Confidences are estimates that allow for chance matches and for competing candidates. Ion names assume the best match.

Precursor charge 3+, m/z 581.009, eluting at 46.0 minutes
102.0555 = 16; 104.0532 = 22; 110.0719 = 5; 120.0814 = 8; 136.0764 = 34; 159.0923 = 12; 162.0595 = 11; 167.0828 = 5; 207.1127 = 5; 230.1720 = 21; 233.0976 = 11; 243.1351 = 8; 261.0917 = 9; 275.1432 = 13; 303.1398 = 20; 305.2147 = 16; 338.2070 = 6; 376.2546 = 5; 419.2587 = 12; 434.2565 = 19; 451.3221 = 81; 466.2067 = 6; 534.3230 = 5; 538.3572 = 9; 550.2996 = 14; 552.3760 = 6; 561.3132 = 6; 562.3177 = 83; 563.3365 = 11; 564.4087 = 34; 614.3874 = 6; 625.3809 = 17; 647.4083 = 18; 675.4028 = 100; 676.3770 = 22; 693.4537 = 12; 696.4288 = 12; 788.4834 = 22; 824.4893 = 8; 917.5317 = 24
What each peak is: y1 451.3221 | y2 564.4087 | y3 693.4537 | y4 824.4893 | b1 434.2565 | b2 562.3177 | b3 675.4028 | b4 788.4834 | b5 917.5317 | a2 534.3230 | a3 647.4083 | int. EM-CO 233.0976 | int. IE 243.1351 | int. EM 261.0917 | E immonium 102.0555 | M immonium 104.0532 | cleaved tag 305.2147
First choice: (tmtpro)-EQIIEMELK(tmtpro)
Certainty: 0.99
Modifications: a TMTpro tag on the N-terminus and a TMTpro tag on K9
Chemical formula: C65[13C]14H135N13[15N]4O23S
Neutral mass: 1740.005 Da
Order not fixed by the main ion series: none

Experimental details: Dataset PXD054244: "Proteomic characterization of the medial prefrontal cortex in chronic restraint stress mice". The sample was prepared from Mus musculus. Experimental condition: material: medial prefrontal cortex. The enzyme used for digestion was trypsin. Run on Orbitrap Fusion Lumos.